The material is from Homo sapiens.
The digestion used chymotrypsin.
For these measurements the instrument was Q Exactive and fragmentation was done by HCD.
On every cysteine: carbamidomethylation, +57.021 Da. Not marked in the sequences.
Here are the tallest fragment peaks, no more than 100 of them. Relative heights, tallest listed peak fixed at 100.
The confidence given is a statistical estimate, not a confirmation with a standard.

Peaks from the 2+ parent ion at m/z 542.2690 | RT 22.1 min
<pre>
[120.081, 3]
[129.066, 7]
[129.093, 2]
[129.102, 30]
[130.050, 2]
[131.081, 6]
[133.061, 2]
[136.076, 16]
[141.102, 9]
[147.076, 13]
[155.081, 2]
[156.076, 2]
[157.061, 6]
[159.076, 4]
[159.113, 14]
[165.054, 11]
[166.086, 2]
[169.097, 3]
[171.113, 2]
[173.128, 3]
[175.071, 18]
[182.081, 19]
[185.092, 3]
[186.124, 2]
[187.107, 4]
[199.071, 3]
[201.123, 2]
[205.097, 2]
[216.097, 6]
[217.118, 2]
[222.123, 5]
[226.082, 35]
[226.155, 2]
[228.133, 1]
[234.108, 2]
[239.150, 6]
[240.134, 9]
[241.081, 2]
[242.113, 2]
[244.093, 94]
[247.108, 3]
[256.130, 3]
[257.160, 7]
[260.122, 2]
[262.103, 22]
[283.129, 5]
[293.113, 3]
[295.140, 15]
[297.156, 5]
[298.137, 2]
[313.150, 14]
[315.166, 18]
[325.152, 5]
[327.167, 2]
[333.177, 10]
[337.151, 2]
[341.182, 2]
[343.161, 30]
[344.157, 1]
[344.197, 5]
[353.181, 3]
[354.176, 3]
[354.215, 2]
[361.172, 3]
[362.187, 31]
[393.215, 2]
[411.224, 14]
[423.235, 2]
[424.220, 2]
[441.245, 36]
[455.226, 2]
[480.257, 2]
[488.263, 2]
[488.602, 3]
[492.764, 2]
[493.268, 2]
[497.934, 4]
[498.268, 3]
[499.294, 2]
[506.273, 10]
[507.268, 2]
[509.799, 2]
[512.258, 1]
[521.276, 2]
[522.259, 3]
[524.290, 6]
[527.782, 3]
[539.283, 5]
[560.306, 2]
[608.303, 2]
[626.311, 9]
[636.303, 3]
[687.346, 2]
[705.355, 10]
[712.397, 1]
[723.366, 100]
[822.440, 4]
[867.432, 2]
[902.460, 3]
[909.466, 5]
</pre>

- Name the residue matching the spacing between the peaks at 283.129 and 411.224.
  The gap is 128.095, which matches lysine (K), residue mass 128.095.

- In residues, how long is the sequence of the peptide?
  Its length is 10 residues.

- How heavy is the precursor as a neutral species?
  1082.523 Da; that is (m/z − 1.00728) times 2.

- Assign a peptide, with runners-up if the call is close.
  SSSVPSQKTY, probability 0.99

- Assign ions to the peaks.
    182.081 y1
  283.129 y2
  411.224 y3
  539.283 y4
  626.311 y5
  723.366 y6
  362.187 y6²⁺
  822.440 y7
  909.466 y8
  175.071 b2
  262.103 b3
  361.172 b4
  902.460 b9
  393.215 y3-H2O
  521.276 y4-H2O
  522.259 y4-NH3
  608.303 y5-H2O
  705.355 y6-H2O
  353.181 y6-H2O²⁺
  157.061 b2-H2O
  244.093 b3-H2O
  343.161 b4-H2O
  147.076 a2
  234.108 a3
  333.177 a4
  159.113 int SV-CO
  169.097 int SV-H2O
  185.092 int PS
  187.107 int SV
  216.097 int SQ
  257.160 int QK
  295.140 int PSQ-H2O
  313.150 int PSQ
  441.245 int PSQK
  136.076 imm(Y)

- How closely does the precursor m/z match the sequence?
  The calculated m/z is 542.2695, so the error is -0.9 ppm.

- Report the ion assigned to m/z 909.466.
  mz=909.466; ion=y8; description=the last 8 residues (SVPSQKTY), charge 1+

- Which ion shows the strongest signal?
  Identity of m/z 723.366: y6 - the last 6 residues (PSQKTY), charge 1+.

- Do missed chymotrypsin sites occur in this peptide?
  No site was missed.